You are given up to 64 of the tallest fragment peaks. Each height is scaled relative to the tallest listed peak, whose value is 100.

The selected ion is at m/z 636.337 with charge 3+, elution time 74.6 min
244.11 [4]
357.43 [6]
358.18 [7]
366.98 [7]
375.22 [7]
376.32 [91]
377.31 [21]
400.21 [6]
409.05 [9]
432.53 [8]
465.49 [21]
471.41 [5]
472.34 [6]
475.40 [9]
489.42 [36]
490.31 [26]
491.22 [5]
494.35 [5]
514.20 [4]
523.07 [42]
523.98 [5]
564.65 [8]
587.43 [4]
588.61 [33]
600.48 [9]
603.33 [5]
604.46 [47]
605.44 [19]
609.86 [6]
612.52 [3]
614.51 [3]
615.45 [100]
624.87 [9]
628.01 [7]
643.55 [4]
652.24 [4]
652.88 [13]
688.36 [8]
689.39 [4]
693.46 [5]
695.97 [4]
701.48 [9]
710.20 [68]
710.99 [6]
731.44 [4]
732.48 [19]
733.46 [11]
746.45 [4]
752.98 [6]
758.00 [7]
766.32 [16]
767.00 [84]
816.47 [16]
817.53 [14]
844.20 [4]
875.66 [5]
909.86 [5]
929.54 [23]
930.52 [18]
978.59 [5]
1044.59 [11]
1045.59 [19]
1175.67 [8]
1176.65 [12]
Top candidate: (tmt)-QNSEQIDMQDIK(tmt)
Reliability: almost certain, 99%
Alternatives: n/a
Bonds covered: 9 of 11; Protein: AT-rich interactive domain-containing protein 2 (ARID2, Q68CP9); Protein positions: 1339-1350; Organism: Homo sapiens; Neutral mass: 1905.989 Da
Interpreted peaks: b1 358.18 | y1 376.32 | y1+i 377.31 | b5^2 409.05 | b6^2 465.49 | y2-H2O 471.41 | y2 489.42 | b7^2 523.07 | y3-NH3 587.43 | b8^2 588.61 | y3 604.46 | y3+i 605.44 | b4 688.36 | b4+i 689.39 | b10^2 710.20 | y4 732.48 | y4+i 733.46 | b11^2 or y11-H2O^2 766.32 | b5 816.47 | b6 929.54 | y6 978.59 | b7 1044.59 | b8 1175.67

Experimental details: The sample was obtained from Homo sapiens. Digestion was done with trypsin. Recorded with CID fragmentation (instrument: Orbitrap Fusion Lumos). The fragment scans are low resolution (about ±0.5 m/z).